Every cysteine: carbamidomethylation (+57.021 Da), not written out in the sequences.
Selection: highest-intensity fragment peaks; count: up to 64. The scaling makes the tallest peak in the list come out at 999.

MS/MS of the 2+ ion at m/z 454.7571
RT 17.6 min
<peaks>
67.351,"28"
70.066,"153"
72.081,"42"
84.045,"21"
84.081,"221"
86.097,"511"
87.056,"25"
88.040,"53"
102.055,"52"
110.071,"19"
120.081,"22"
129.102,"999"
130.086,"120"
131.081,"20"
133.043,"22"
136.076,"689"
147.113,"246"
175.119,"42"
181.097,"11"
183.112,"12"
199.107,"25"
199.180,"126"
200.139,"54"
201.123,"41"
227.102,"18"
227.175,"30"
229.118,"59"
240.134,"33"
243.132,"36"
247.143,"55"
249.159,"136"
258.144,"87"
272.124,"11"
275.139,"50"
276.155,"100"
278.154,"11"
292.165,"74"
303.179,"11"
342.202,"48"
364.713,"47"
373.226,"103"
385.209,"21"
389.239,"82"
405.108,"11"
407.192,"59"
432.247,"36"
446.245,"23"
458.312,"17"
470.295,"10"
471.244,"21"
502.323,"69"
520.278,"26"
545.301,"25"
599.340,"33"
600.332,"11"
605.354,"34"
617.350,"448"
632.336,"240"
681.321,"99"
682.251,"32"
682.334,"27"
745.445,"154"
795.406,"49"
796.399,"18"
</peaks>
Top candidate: YKDILEK
Chance of being right: 99%
Other contenders: none
Modifications: none; Chemical formula: C42H69N9O13; Mass error: -2.0 ppm; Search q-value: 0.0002; Species: Nezara viridula; Observed mass: 907.500 Da; Residues whose order the peaks leave open: none
Peak annotations:
  147.113 y1
  276.155 y2
  389.239 y3
  502.323 y4
  617.350 y5
  745.445 y6
  373.226 y6++
  292.165 b2
  407.192 b3
  520.278 b4
  129.102 y1-H2O
  130.086 y1-NH3
  258.144 y2-H2O
  599.340 y5-H2O
  364.713 y6-NH3++
  275.139 b2-NH3
  446.245 precursor-NH3++
  199.180 internal IL-CO
  201.123 internal DI-CO
  227.175 internal IL
  229.118 internal DI
  243.132 internal LE
  342.202 internal DIL
  470.295 internal KDIL
  471.244 internal DILE
  84.045 Imm-E-H2O
  84.081 Imm-K-NH3
  86.097 Imm-L/I
  88.040 Imm-D
  102.055 Imm-E
  136.076 Imm-Y

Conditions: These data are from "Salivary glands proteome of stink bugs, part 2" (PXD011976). The sample under study is from Nezara viridula. The sample: material: salivary glands; sex and stage: mature female; extract: soluble protein extract, trypsin digest. Proteolysis was carried out with trypsin. Acquisition was done on Q Exactive Plus.